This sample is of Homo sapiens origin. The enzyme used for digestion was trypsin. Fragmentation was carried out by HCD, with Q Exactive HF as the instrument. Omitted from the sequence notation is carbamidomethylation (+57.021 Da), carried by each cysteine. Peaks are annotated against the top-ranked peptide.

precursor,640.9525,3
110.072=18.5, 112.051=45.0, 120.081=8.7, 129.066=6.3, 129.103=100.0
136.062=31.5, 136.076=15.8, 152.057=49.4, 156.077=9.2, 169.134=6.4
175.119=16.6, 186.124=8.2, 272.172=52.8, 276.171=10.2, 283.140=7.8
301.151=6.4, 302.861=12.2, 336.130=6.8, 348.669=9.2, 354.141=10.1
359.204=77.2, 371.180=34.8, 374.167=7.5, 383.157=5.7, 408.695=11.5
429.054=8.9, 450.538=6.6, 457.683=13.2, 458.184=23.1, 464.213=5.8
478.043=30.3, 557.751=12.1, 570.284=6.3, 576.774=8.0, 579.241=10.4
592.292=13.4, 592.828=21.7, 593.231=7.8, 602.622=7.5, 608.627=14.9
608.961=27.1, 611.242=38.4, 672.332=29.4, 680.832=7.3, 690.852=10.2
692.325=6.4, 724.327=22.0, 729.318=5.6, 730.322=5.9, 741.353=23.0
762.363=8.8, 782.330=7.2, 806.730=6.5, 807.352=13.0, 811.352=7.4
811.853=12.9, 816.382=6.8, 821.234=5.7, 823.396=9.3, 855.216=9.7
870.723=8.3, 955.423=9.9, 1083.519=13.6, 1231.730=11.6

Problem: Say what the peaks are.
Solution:
m/z 175.119: y1 +R
m/z 359.204: y3 +PS
m/z 672.332: y6 +PTD
m/z 557.751: y9 2+ +FKS[Phospho]
m/z 729.318: y12 2+ +DLD
m/z 301.151: b3 +DGK
m/z 464.213: b4 +Y
m/z 579.241: b5 +D
m/z 692.325: b6 +L
m/z 807.352: b7 +D
m/z 741.353: y7-H3PO4
m/z 371.180: y7-H3PO4 2+
m/z 283.140: b3-H2O
m/z 120.081: F immonium
m/z 136.076: Y immonium

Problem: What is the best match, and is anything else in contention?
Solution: DGKYDLDFKS[Phospho]PTDPSR
Confidence in the match: high
Also possible: none found

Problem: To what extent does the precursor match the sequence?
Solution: Using the theoretical m/z of 640.9507, one obtains an error of +2.8 ppm.